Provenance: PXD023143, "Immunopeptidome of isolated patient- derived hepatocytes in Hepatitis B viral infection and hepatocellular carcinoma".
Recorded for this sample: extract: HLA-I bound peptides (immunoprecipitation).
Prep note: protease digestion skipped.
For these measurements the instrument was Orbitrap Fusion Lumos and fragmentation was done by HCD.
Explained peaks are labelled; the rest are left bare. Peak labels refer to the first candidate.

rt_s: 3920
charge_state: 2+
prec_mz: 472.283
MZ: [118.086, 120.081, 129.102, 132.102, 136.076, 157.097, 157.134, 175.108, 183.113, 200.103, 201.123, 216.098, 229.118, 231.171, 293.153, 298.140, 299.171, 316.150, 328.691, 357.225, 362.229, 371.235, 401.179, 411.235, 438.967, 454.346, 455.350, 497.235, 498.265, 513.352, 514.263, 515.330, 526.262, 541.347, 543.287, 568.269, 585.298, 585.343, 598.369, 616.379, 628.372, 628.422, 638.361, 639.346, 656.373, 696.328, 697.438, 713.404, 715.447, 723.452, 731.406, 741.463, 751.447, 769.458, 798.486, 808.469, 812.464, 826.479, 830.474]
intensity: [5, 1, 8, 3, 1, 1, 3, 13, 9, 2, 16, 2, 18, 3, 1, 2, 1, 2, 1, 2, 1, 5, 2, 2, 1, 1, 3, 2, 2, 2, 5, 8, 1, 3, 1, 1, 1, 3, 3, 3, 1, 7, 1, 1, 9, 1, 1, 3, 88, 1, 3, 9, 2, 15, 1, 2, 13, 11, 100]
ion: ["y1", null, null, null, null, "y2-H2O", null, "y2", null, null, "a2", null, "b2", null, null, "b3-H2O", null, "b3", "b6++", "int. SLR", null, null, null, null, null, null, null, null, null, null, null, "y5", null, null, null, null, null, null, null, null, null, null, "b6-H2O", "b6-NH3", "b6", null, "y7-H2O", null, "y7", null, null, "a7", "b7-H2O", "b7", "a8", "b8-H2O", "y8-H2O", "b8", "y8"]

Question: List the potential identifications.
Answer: IDSLRALGV (99%)